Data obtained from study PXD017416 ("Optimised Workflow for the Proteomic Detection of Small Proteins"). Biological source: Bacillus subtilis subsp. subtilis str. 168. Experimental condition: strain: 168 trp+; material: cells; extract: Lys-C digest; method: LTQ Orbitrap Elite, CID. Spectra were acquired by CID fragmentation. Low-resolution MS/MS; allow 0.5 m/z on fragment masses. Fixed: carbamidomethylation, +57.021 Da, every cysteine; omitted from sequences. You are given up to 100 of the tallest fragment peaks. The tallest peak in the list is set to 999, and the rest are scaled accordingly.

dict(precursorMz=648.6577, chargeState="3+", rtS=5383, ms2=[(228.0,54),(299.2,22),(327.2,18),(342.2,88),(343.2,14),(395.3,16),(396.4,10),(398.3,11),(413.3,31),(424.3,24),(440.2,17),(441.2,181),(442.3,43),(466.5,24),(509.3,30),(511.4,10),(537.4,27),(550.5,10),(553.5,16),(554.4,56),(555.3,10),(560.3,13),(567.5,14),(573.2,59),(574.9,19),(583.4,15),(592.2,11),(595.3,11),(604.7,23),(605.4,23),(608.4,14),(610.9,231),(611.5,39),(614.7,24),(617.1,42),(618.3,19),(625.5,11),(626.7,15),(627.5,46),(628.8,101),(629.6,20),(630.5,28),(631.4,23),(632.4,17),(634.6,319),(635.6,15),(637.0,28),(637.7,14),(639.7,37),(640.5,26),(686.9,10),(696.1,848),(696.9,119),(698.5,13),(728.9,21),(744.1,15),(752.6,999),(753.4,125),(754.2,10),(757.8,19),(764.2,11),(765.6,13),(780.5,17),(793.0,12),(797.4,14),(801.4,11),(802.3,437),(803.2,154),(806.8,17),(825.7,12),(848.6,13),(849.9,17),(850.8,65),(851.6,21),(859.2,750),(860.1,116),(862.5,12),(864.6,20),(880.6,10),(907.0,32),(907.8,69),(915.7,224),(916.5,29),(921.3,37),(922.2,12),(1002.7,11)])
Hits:
1. (carb)-ALNVIPCGYHRYYFK [more likely than not]
Fragment annotation: 228.0: b2 | 342.2: b3 | 424.3: b4-NH3 | 441.2: b4 | 442.3: b4 M+1 | 537.4: b5-NH3 | 554.4: b5 | 555.3: b5 M+1 | 610.9: y14(3+) | 696.1: y10(2+) | 752.6: y11(2+) | 802.3: y12(2+) | 859.2: y13(2+) | 915.7: y14(2+)